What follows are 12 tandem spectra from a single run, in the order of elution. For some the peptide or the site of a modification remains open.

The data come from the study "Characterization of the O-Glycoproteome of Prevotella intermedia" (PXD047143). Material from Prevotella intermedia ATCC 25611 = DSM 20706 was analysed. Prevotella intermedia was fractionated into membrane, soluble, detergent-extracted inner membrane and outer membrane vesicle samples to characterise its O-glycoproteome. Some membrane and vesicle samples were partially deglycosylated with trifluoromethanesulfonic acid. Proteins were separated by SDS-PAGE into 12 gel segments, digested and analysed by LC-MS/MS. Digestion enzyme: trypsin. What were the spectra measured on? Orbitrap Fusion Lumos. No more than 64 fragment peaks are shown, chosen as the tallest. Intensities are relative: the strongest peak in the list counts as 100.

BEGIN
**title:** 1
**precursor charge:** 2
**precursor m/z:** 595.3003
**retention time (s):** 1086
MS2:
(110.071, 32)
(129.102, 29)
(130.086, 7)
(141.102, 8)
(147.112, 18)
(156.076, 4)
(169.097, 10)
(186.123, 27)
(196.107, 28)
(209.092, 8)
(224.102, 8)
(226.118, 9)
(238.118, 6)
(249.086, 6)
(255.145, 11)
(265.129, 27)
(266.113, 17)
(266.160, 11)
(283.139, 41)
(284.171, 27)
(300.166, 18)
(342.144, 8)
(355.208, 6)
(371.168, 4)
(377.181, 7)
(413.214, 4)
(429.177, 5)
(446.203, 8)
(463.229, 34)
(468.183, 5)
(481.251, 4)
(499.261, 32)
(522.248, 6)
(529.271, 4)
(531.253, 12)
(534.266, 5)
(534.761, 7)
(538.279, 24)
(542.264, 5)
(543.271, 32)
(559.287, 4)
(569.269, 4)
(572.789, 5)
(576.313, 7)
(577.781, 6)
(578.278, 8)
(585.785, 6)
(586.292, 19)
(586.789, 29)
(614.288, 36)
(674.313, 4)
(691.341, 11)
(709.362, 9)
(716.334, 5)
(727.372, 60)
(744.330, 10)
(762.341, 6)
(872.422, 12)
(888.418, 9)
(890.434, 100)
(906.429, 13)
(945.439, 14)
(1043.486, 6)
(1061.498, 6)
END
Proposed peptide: NK(+57.02)YIDGSAHK
Confidence: likely
Runners-up: none in contention
Fragment matches: y1 147.112; y2 284.171; y3 355.208; y5 499.261; y6 614.288; y7 727.372; y8 890.434; y9^2+ 538.279; b2 300.166; b3 463.229; b4 576.313; b5 691.341; b8 906.429; b9 1043.486; b9^2+ 522.248; y1-H2O 129.102; y1-NH3 130.086; y2-H2O 266.160; y5-H2O 481.251; y7-H2O 709.362; y8-H2O 872.422; y9-H2O^2+ 529.271; b2-NH3 283.139; b3-NH3 446.203; b4-NH3 559.287; b5-NH3 674.313; b8-H2O 888.418; p-H2O^2+ 586.292; p-NH3^2+ 586.789; imm(H) 110.071

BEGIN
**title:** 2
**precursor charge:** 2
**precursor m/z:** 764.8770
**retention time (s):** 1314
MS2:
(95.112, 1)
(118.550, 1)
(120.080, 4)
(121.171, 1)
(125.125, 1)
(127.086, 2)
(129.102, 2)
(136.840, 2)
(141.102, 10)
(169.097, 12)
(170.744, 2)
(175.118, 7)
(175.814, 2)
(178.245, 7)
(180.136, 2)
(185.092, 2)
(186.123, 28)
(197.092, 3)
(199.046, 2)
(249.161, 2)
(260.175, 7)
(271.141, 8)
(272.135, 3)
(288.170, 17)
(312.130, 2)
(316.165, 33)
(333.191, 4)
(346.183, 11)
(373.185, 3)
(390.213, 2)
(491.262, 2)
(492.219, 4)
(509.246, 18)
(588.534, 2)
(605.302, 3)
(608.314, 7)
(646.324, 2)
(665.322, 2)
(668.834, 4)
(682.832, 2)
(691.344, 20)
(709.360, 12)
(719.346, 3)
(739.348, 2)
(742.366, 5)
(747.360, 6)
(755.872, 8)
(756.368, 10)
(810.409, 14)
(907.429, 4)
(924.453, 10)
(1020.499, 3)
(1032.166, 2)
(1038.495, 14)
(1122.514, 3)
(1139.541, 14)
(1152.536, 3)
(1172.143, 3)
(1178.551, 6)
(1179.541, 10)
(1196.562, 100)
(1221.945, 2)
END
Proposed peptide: FK(+57.02)GTNNTTVYGNR
Confidence: likely
Runners-up: none in contention
Fragment matches: y1 175.118; y3 346.183; y4 509.246; y5 608.314; y6 709.360; y7 810.409; y8 924.453; y9 1038.495; y10 1139.541; y11 1196.562; y12^2+ 691.344; b2 333.191; b3 390.213; b4 491.262; b5 605.302; b6 719.346; b9 1020.499; y2-NH3 272.135; y4-NH3 492.219; y8-NH3 907.429; y10-NH3 1122.514; y11-H2O 1178.551; y11-NH3 1179.541; y12-NH3^2+ 682.832; b2-NH3 316.165; b3-NH3 373.185; p-H2O^2+ 755.872; p-NH3^2+ 756.368; imm(F) 120.080

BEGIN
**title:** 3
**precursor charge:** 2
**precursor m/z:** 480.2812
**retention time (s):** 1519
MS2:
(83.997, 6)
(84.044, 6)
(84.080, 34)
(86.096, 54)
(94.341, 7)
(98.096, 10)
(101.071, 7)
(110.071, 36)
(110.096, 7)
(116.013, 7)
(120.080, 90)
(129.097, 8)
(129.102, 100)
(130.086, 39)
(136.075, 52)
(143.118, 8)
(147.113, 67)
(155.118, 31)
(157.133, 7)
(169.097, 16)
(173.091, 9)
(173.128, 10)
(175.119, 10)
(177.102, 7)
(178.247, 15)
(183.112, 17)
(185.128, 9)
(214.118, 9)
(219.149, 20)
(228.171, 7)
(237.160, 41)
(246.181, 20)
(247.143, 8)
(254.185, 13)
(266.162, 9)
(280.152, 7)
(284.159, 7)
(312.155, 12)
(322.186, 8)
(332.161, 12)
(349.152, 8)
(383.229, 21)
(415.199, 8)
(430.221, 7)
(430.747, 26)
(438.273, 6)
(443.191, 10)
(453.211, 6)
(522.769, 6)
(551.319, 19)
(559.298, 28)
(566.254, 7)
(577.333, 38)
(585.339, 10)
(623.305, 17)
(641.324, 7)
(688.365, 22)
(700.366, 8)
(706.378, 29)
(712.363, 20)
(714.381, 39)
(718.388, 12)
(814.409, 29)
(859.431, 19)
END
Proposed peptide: (+26.02)-VKEPAYVK
Confidence: probable
Runners-up: none in contention
Theoretical neutral mass: 958.5488 Da
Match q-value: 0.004
Fragment matches: y1 147.113; y2 246.181; y5 577.333; y6 706.378; b2 254.185; b3 383.229; b5 551.319; b6 714.381; y1-H2O 129.102; y1-NH3 130.086; y2-H2O 228.171; y6-H2O 688.365; b2-NH3 237.160; a1 98.096; internal PAY 332.161; imm(E-H2O) 84.044; imm(K-NH3) 84.080; imm(Y) 136.075

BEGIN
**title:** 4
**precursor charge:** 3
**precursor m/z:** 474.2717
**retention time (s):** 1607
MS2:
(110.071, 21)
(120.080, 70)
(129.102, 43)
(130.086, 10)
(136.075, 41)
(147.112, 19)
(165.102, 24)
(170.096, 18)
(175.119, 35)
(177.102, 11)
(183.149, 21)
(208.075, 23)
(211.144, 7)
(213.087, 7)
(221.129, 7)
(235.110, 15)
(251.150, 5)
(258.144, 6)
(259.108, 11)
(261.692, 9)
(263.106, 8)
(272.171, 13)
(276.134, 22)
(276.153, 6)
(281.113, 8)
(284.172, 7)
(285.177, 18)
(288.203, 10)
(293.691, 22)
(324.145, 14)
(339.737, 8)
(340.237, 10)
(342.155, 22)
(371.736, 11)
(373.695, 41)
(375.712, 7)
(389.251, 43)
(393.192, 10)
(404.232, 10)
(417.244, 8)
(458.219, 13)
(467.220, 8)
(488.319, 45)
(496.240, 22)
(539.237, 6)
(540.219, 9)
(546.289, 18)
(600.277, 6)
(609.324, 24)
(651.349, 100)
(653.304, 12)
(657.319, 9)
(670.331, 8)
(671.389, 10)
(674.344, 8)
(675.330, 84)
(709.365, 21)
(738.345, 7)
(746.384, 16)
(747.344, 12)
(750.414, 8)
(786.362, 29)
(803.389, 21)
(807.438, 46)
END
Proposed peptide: KKM(+15.99)PIGVM(+31.99)VTLR
Confidence: probable
Runners-up: none in contention
Theoretical neutral mass: 1419.7942 Da
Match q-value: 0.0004
Fragment matches: y1 175.119; y2 288.203; y3 389.251; y4 488.319; y5 651.349; y6 750.414; y6^2+ 375.712; y7 807.438; b2^2+ 129.102; b3 404.232; b6 671.389

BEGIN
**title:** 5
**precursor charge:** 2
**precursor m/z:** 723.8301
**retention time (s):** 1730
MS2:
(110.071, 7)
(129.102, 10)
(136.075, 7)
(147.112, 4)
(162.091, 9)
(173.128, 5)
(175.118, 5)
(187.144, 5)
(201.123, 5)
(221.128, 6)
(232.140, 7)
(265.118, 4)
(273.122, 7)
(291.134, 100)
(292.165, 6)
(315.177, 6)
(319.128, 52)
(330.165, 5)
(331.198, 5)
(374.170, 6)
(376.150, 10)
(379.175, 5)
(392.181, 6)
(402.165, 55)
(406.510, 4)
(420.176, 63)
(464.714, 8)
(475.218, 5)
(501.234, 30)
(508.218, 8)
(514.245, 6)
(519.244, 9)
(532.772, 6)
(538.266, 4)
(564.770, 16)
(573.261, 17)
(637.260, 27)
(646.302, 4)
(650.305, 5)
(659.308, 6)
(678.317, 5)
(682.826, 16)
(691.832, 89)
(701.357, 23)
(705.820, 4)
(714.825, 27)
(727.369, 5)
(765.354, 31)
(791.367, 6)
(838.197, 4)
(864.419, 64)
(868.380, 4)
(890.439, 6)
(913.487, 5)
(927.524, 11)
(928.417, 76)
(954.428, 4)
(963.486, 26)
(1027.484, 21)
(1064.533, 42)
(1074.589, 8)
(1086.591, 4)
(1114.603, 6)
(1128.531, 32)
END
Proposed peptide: (+26.02)-EYTVYKEEM(+15.99)GR
Confidence: probable
Runners-up: none in contention
Theoretical neutral mass: 1445.6497 Da
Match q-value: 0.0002
Fragment matches: y1 175.118; y2 232.140; y3 379.175; y4 508.218; y5 637.260; y6 765.354; y7 928.417; y7^2+ 464.714; y8 1027.484; y8^2+ 514.245; y9 1128.531; y9^2+ 564.770; y10^2+ 646.302; b2 319.128; b3 420.176; b4 519.244; y3-CH4SO 315.177; y5-CH4SO 573.261; y6-CH4SO 701.357; y7-CH4SO 864.419; y8-CH4SO 963.486; y9-CH4SO 1064.533; y9-CH4SO^2+ 532.772; b3-H2O 402.165; b4-H2O 501.234; a2 291.134; a3 392.181; p-CH4SO^2+ 691.832; p-H2O^2+ 714.825; internal TV-CO 173.128; internal TV 201.123; internal YT 265.118; internal YK 292.165; imm(Y) 136.075

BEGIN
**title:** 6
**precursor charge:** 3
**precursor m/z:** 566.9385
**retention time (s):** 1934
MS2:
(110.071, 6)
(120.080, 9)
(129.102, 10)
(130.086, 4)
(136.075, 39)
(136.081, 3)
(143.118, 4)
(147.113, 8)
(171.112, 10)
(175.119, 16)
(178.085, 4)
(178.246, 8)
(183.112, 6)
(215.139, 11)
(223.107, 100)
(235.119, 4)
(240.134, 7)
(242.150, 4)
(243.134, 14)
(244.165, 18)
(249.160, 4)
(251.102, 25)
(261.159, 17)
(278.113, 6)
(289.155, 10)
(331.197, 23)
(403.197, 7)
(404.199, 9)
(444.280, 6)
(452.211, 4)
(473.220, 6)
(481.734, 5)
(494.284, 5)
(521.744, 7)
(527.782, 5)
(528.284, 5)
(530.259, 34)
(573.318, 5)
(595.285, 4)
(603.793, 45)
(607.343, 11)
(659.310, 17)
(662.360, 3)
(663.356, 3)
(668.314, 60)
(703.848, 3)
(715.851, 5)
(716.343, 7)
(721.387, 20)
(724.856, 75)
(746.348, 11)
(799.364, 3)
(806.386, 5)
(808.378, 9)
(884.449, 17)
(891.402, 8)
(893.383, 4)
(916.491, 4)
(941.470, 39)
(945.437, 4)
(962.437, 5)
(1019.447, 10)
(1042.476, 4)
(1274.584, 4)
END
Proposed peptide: SYIEFPHW(+15.99)EYRR
Confidence: likely
Runners-up: none in contention
Fragment matches: y1 175.119; y3 494.284; y6^2+ 481.734; y7^2+ 530.259; y8^2+ 603.793; y9^2+ 668.314; y10^2+ 724.856; y11^2+ 806.386; b2 251.102; y5-NH3 808.378; y5-H2O^2+ 404.199; y6-NH3 945.437; y6-NH3^2+ 473.220; y7-NH3 1042.476; y7-NH3^2+ 521.744; y8-NH3^2+ 595.285; y9-H2O^2+ 659.310; y10-H2O^2+ 715.851; y10-NH3^2+ 716.343; a2 223.107; internal IE-CO 215.139; internal PH 235.119; internal IE 243.134; imm(H) 110.071; imm(F) 120.080; imm(Y) 136.075

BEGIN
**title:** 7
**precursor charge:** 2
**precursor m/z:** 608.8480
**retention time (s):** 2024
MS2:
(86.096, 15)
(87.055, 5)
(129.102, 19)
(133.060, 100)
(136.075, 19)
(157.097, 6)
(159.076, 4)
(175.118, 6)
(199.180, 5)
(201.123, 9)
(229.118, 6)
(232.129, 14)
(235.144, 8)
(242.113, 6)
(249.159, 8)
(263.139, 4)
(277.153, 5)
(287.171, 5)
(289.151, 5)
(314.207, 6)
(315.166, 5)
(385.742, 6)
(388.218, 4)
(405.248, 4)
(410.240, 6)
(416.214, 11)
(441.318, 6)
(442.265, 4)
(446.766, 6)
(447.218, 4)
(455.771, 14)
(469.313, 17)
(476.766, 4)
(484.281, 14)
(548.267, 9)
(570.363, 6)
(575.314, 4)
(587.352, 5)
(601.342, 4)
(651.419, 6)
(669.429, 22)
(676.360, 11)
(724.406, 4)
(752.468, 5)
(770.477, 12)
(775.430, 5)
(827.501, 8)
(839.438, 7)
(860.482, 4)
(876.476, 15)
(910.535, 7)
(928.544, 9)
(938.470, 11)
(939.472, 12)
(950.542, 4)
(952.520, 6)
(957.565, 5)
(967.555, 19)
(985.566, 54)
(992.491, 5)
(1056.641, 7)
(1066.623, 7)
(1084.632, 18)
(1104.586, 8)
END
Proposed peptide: KINITVTGTGVN
Confidence: confident
Runners-up: none in contention
Theoretical neutral mass: 1215.6823 Da
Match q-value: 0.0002
Fragment matches: y1 133.060; y2 232.129; y3 289.151; y5 447.218; y6 548.267; b4 469.313; b5 570.363; b6 669.429; b7 770.477; b7^2+ 385.742; b8 827.501; b9 928.544; b10 985.566; b11 1084.632; b6-H2O 651.419; b7-H2O 752.468; b8-H2O^2+ 405.248; b9-H2O 910.535; b9-H2O^2+ 455.771; b10-H2O 967.555; b10-H2O^2+ 484.281; b11-H2O 1066.623; a4 441.318; a11 1056.641; internal GV-CO 129.102; internal GV 157.097; internal TG 159.076; internal TV 201.123; internal ITV 314.207; internal GTGV 315.166; internal INIT 442.265; imm(L/I) 86.096; imm(N) 87.055

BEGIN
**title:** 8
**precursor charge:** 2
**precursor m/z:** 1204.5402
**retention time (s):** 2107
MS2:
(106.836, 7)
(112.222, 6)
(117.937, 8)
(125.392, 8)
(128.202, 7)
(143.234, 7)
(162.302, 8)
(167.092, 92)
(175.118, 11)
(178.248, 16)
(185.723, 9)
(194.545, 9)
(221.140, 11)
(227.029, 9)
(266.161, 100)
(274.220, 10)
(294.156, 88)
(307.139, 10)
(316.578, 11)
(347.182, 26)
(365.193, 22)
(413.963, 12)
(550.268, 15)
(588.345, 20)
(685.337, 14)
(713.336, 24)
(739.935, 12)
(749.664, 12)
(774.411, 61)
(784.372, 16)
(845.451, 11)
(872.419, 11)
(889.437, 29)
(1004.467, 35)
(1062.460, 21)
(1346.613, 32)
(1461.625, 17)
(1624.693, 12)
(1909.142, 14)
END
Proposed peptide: H(+57.02)VAGQYAYDNLDDDGEAQTLR
Confidence: possible
Runners-up: (+57.02)-HVAGQYAYDNLDDDGEAQTLR [unlikely]
Positional isomers that this scan does not fully resolve.
Fragment matches, assuming the first: y1 175.118; y5 588.345; y7 774.411; y8 889.437; y9 1004.467; y12 1346.613; y13 1461.625; y14 1624.693; b2 294.156; b3 365.193; b5 550.268; b6 713.336; b7 784.372; b9 1062.460; y8-NH3 872.419; b3-H2O 347.182; a1 167.092; a2 266.161; a6 685.337

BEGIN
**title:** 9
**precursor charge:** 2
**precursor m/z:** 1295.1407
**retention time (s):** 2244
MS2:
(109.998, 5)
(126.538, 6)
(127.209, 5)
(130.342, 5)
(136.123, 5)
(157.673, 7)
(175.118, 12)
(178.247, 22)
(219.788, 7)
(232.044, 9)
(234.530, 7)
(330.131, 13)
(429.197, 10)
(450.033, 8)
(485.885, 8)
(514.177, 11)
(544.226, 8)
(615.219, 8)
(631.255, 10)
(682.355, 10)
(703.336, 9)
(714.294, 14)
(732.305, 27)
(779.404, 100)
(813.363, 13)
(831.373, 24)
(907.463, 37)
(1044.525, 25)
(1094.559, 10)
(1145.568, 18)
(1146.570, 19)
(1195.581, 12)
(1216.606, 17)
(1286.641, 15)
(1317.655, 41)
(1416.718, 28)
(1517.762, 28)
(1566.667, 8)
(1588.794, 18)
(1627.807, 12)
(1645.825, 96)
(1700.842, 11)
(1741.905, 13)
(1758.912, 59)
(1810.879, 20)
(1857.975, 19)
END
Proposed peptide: no peptide assigned

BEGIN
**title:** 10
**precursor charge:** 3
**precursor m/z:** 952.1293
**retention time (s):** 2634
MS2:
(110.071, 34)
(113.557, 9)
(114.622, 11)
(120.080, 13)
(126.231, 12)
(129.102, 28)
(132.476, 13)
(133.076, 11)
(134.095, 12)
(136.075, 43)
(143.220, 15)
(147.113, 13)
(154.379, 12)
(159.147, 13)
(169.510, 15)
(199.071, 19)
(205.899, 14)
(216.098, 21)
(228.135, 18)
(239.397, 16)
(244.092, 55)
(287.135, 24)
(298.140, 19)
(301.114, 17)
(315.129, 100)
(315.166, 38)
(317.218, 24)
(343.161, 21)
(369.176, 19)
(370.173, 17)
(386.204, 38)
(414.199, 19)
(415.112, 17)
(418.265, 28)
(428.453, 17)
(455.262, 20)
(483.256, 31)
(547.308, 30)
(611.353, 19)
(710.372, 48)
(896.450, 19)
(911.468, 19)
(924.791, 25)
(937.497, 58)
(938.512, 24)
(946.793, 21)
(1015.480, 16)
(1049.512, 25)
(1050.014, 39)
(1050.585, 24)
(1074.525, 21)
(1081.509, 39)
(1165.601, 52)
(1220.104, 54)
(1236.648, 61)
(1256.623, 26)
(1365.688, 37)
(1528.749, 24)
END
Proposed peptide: unidentified

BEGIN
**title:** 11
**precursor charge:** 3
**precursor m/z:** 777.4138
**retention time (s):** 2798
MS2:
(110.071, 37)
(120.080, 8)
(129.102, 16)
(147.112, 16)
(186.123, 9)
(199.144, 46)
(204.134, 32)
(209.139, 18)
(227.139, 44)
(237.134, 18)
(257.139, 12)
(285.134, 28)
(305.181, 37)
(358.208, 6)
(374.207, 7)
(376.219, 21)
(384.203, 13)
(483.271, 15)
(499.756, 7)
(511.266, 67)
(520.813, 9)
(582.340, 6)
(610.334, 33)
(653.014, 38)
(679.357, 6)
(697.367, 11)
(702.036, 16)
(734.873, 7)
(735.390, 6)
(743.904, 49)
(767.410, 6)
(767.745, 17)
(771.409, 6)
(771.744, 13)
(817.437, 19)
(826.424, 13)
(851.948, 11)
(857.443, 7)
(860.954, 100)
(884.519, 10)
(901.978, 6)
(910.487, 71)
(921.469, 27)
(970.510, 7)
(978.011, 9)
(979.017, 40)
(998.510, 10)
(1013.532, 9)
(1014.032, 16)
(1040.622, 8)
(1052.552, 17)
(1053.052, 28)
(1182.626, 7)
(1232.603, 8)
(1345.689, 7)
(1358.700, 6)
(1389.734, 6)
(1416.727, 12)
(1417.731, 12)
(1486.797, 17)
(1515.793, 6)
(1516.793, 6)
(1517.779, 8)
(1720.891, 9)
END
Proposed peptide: (+26.02)-SLFHVSFPYADRPVAQIATGK
Confidence: probable
Runners-up: none in contention
Theoretical neutral mass: 2329.2219 Da
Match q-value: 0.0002
Fragment matches: y1 147.112; y2 204.134; y3 305.181; y4 376.219; y9 884.519; y10 1040.622; y10^2+ 520.813; y13 1389.734; y14 1486.797; y14^2+ 743.904; y15^2+ 817.437; y16 1720.891; y16^2+ 860.954; y17^2+ 910.487; y18^2+ 979.017; y18^3+ 653.014; y19^2+ 1052.552; y19^3+ 702.036; b2 227.139; b3 374.207; b4 511.266; b5 610.334; b6 697.367; b15^2+ 857.443; b16^2+ 921.469; b17^2+ 978.011; b18^2+ 1013.532; y1-H2O 129.102; y2-H2O 186.123; y4-H2O 358.208; y14-NH3^2+ 735.390; y16-H2O^2+ 851.948; y17-NH3^2+ 901.978; y18-NH3^2+ 970.510; b6-H2O 679.357; b7-H2O 826.424; a2 199.144; a4 483.271; a5 582.340; p-H2O^3+ 771.409; p-NH3^3+ 771.744; internal HV-CO 209.139; internal HV 237.134; internal FH-CO 257.139; internal FH 285.134; internal FHV 384.203; imm(H) 110.071; imm(F) 120.080; b18^2+ 13C 1014.032; y19^2+ 13C 1053.052

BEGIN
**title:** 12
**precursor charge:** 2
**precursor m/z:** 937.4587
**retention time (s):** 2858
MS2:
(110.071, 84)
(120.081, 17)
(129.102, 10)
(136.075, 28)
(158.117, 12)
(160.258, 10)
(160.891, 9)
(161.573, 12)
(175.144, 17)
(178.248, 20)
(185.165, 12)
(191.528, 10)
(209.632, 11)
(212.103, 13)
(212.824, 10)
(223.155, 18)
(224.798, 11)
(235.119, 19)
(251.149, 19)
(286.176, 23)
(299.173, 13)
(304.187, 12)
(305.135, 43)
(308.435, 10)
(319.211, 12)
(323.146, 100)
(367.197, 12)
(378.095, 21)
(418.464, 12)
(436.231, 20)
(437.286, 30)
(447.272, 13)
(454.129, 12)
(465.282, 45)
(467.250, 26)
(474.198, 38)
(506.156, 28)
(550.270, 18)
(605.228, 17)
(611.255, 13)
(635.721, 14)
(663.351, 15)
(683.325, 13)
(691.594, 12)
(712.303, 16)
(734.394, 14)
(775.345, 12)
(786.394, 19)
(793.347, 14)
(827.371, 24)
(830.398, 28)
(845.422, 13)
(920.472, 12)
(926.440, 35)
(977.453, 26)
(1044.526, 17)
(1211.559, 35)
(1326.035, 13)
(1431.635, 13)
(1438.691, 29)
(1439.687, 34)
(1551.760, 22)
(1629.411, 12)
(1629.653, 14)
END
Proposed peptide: unidentified